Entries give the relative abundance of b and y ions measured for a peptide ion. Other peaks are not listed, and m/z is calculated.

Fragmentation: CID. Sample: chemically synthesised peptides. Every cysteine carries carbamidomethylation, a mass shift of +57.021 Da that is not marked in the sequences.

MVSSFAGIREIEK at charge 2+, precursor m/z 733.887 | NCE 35
[231.116:7] <b2>
[276.155:13] <y2>
[318.148:5] <b3>
[389.239:10] <y3>
[394.237:1] <y6++>
[405.180:2] <b4>
[422.748:1] <y7++>
[458.267:3] <y8++>
[475.250:2] <b9++>
[518.282:9] <y4>
[531.801:5] <y9++>
[539.771:2] <b10++>
[552.249:4] <b5>
[575.317:11] <y10++>
[596.313:3] <b11++>
[618.833:100] <y11++>
[623.286:4] <b6>
[660.834:6] <b12++>
[668.367:19] <y12++>
[674.383:32] <y5>
[680.307:9] <b7>
[787.467:15] <y6>
[793.391:2] <b8>
[844.489:61] <y7>
[915.526:61] <y8>
[949.492:10] <b9>
[1062.594:17] <y9>
[1078.535:18] <b10>
[1149.626:15] <y10>
[1191.619:39] <b11>
[1236.658:40] <y11>
[1320.662:41] <b12>
[1335.727:1] <y12>

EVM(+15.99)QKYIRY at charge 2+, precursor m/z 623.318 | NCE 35
[182.081:1] <y1>
[229.118:1] <b2>
[307.668:1] <y4++>
[316.657:1] <b5++>
[338.182:10] <y2>
[371.716:1] <y5++>
[376.154:1] <b3>
[435.745:1] <y6++>
[451.266:11] <y3>
[504.212:1] <b4>
[509.263:25] <y7++>
[532.781:25] <b8++>
[558.797:14] <y8++>
[614.330:100] <y4>
[632.307:1] <b5>
[742.425:11] <y5>
[795.371:2] <b6>
[870.483:9] <y6>
[908.455:2] <b7>
[1017.519:3] <y7>
[1064.556:1] <b8>
[1116.587:1] <y8>

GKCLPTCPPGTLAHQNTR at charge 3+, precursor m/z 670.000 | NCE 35
[230.123:1] <b4++>
[276.167:1] <y2>
[328.167:2] <y5++>
[329.173:61] <b6++>
[346.154:4] <b3>
[363.686:2] <y6++>
[390.210:2] <y3>
[409.188:1] <b7++>
[420.228:1] <y7++>
[457.715:2] <b8++>
[459.238:14] <b4>
[470.752:1] <y8++>
[499.262:1] <y9++>
[506.241:3] <b9++>
[518.268:4] <y4>
[547.789:3] <y10++>
[556.291:5] <b5>
[585.276:4] <b11++>
[596.315:15] <y11++>
[641.818:10] <b12++>
[655.327:14] <y5>
[676.330:2] <y12++>
[677.336:1] <b13++>
[726.364:8] <y6>
[726.854:8] <y13++>
[745.866:6] <b14++>
[775.381:100] <y14++>
[809.895:3] <b15++>
[817.370:7] <b7>
[831.923:25] <y15++>
[839.448:3] <y7>
[866.917:11] <b16++>
[911.938:32] <y16++>
[914.422:1] <b8>
[917.440:2] <b17++>
[940.496:2] <y8>
[975.985:1] <y17++>
[997.517:3] <y9>
[1011.475:1] <b9>
[1068.496:1] <b10>
[1094.570:2] <y10>
[1169.544:1] <b11>
[1191.623:5] <y11>
[1282.628:1] <b12>
[1351.654:1] <y12>
[1353.665:1] <b13>
[1452.701:1] <y13>

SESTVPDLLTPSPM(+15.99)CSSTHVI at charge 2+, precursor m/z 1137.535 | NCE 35
[368.229:1] <y3>
[405.162:1] <b4>
[469.277:3] <y4>
[504.230:5] <b5>
[556.309:1] <y5>
[616.276:1] <y11++>
[643.341:1] <y6>
[666.800:1] <y12++>
[716.310:1] <b7>
[723.342:1] <y13++>
[779.884:1] <y14++>
[803.372:1] <y7>
[829.394:3] <b8>
[837.397:1] <y15++>
[885.924:100] <y16++>
[935.458:5] <y17++>
[942.478:11] <b9>
[950.407:1] <y8>
[985.982:3] <y18++>
[1029.498:11] <y19++>
[1043.526:15] <b10>
[1047.460:14] <y9>
[1071.988:17] <b20++>
[1094.019:1] <y20++>
[1134.492:1] <y10>
[1227.610:4] <b12>
[1231.545:100] <y11>
[1324.663:1] <b13>
[1332.592:81] <y12>
[1445.676:13] <y13>
[1471.698:2] <b14>
[1558.760:9] <y14>
[1631.729:1] <b15>
[1673.787:2] <y15>
[1718.761:1] <b16>
[1770.840:70] <y16>
[1805.793:1] <b17>
[1869.908:1] <y17>
[1906.841:1] <b18>
[1970.956:1] <y18>

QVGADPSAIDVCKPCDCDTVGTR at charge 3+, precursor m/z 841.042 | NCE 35
[267.156:1] <y5++>
[276.167:1] <y2>
[285.156:1] <b3>
[333.188:1] <y3>
[356.193:1] <b4>
[432.257:1] <y4>
[471.220:2] <b5>
[533.304:4] <y5>
[542.213:1] <y9++>
[568.273:1] <b6>
[590.740:3] <y10++>
[648.331:2] <y6>
[654.787:6] <y11++>
[655.305:6] <b7>
[671.327:1] <b13++>
[726.342:3] <b8>
[734.802:6] <y12++>
[784.337:15] <y13++>
[799.869:2] <b15++>
[808.362:10] <y7>
[898.392:11] <y15++>
[923.389:1] <y8>
[933.911:5] <y16++>
[937.398:2] <b17++>
[954.453:1] <b10>
[977.427:3] <y17++>
[1025.953:100] <y18++>
[1045.435:1] <b19++>
[1053.521:1] <b11>
[1083.419:12] <y9>
[1083.467:12] <y19++>
[1094.969:1] <b20++>
[1118.985:4] <y20++>
[1123.480:1] <b21++>
[1147.496:27] <y21++>
[1180.472:9] <y10>
[1197.030:2] <y22++>
[1213.552:1] <b12>
[1308.567:1] <y11>
[1341.647:1] <b13>
[1438.699:1] <b14>
[1567.666:1] <y13>

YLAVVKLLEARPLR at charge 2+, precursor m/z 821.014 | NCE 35
[277.155:24] <b2>
[288.203:1] <y2>
[348.192:42] <b3>
[385.256:34] <y3>
[394.257:1] <b7++>
[447.260:28] <b4>
[484.306:7] <y8++>
[515.321:2] <b9++>
[541.357:9] <y4>
[546.329:18] <b5>
[548.353:13] <y9++>
[597.888:17] <y10++>
[612.394:100] <y5>
[628.890:3] <b11++>
[647.422:18] <y11++>
[674.424:12] <b6>
[677.416:3] <b12++>
[682.940:21] <y12++>
[733.958:4] <b13++>
[739.482:11] <y13++>
[741.437:17] <y6>
[787.508:38] <b7>
[854.521:21] <y7>
[900.592:19] <b8>
[967.605:26] <y8>
[1029.634:49] <b9>
[1095.700:23] <y9>
[1100.671:8] <b10>
[1194.768:13] <y10>
[1256.772:48] <b11>
[1293.837:3] <y11>
[1353.825:1] <b12>
[1364.874:3] <y12>
[1466.909:32] <b13>
[1477.958:1] <y13>

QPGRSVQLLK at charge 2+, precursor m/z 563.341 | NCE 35
[226.119:9] <b2>
[260.197:20] <y2>
[283.140:2] <b3>
[313.174:2] <b6++>
[344.224:1] <y6++>
[373.281:17] <y3>
[377.204:5] <b7++>
[422.274:10] <y7++>
[433.746:27] <b8++>
[439.241:7] <b4>
[450.785:21] <y8++>
[490.288:100] <b9++>
[499.311:23] <y9++>
[501.340:21] <y4>
[600.408:5] <y5>
[625.342:9] <b6>
[687.440:16] <y6>
[753.400:24] <b7>
[843.541:14] <y7>
[866.484:69] <b8>
[900.562:10] <y8>
[979.568:58] <b9>
[997.615:14] <y9>

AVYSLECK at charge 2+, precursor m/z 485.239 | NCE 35
[147.113:1] <y1>
[171.113:15] <b2>
[275.139:1] <y4++>
[307.143:4] <y2>
[318.655:1] <y5++>
[334.176:9] <b3>
[400.186:51] <y6++>
[421.208:5] <b4>
[436.186:15] <y3>
[449.721:2] <y7++>
[534.292:5] <b5>
[549.270:8] <y4>
[636.302:28] <y5>
[663.335:3] <b6>
[799.365:100] <y6>
[823.365:3] <b7>
[898.434:1] <y7>

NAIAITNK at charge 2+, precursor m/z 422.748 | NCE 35
[147.113:2] <y1>
[186.087:22] <b2>
[238.147:1] <y4++>
[261.156:2] <y2>
[273.666:1] <y5++>
[299.171:60] <b3>
[330.208:4] <y6++>
[362.203:10] <y3>
[365.727:3] <y7++>
[370.208:11] <b4>
[475.287:16] <y4>
[483.293:8] <b5>
[546.325:100] <y5>
[584.340:2] <b6>
[659.409:66] <y6>
[698.383:1] <b7>
[730.446:2] <y7>